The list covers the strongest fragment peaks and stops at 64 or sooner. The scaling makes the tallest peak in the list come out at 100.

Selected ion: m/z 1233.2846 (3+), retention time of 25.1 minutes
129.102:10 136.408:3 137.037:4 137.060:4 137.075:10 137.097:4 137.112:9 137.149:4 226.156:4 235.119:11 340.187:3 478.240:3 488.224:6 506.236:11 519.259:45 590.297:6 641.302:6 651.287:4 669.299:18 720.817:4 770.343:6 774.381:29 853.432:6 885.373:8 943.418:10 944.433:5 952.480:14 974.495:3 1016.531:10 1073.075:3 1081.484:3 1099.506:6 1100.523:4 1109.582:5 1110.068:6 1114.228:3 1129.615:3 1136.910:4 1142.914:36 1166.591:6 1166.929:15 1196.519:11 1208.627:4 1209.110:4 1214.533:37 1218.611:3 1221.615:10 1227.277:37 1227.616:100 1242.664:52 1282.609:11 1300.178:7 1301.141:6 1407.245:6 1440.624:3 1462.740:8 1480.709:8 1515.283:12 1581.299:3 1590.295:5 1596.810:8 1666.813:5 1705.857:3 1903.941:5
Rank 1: EAAPHYTDTIDPELIKPTPKPTPPNAEPSAPGSMK
Match probability: 90%
Elemental formula: C164H257N41O54S
Calculated mass: 3696.8345 Da
Explained intensity: 85%
From protein: Catalase (Amuc_2070, B2UPA8)
Organism: Akkermansia muciniphila
Observed mass: 3696.832 Da
Peak assignments: 129.102 [y1-H2O], 226.156 [KP internal], 235.119 [PH internal], 340.187 [PEL internal], 478.240 [a5], 488.224 [b5-H2O], 506.236 [b5], 519.259 [y5], 590.297 [y6], 641.302 [a6], 651.287 [b6-H2O], 669.299 [b6], 720.817 [b13++], 770.343 [b7], 774.381 [y8], 853.432 [y17++], 885.373 [b8], 952.480 [y19++], 1016.531 [y20++], 1073.075 [y21++], 1099.506 [b10], 1109.582 [b20++], 1129.615 [y22++], 1142.914 [y32+++], 1166.591 [y33+++], 1166.929 [y33+++ M+1], 1196.519 [b11-H2O], 1208.627 [b22++], 1214.533 [b11], 1227.277 [p-H2O+++], 1227.616 [p-NH3+++], 1242.664 [y24++], 1282.609 [y13], 1300.178 [y25++], 1407.245 [y27++], 1440.624 [b13], 1462.740 [b27++], 1480.709 [y15], 1515.283 [y29++], 1581.299 [b30-H2O++], 1590.295 [b30++], 1596.810 [y30++], 1705.857 [y17]

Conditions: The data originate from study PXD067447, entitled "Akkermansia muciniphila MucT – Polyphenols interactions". organism=Akkermansia muciniphila ATCC BAA-835. The study examines how the gut bacterium Akkermansia muciniphila MucT adapts at the proteome level to dietary proanthocyanidins, with attention to iron acquisition and xenosiderophore uptake. Cultures were grown in basal medium with cranberry PACs, grape skin PACs, urolithin A or a vehicle control, in triplicate, and harvested after 12 and 21 hours. Proteins were cut into peptides with trypsin. Peptides were fragmented with HCD and the spectra were recorded on Orbitrap Exploris 480.